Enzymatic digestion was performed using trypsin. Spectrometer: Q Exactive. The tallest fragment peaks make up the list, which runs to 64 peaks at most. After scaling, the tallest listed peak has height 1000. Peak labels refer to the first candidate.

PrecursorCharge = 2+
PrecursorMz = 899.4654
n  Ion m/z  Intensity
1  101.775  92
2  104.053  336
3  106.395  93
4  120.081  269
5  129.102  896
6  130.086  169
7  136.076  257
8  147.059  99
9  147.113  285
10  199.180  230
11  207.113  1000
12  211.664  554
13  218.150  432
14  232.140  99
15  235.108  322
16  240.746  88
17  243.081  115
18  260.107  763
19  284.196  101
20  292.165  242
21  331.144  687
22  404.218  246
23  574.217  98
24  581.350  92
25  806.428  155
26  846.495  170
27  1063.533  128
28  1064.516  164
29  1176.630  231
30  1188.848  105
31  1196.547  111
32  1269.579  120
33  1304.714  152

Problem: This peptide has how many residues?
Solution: 16 residues in total.

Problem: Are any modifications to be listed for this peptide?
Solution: None to report.

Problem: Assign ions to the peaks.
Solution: 147.113 -> y1 +K | 218.150 -> y2 +A | 404.218 -> y4 +AD | 1063.533 -> y10 | 1176.630 -> y11 +L | 1304.714 -> y12 +K | 260.107 -> b2 +MQ | 331.144 -> b3 +A | 129.102 -> y1-H2O | 130.086 -> y1-NH3 | 243.081 -> b2-NH3 | 207.113 -> internal AY-CO | 235.108 -> internal AY | 292.165 -> internal YK | 104.053 -> immonium M | 120.081 -> immonium F | 136.076 -> immonium Y

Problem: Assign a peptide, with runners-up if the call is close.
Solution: MQAYKLDAFQVVADAK
How sure: 0.99

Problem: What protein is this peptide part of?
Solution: 3D-(3,5/4)-trihydroxycyclohexane-1,2-dione hydrolase (iolD, P42415), residues 333 to 348.

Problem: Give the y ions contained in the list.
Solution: y1, y2, y4, y10, y11 and y12.

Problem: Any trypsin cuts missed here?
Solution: No cut occurred after K5, so the count is 1.

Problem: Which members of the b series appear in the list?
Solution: b2 and b3.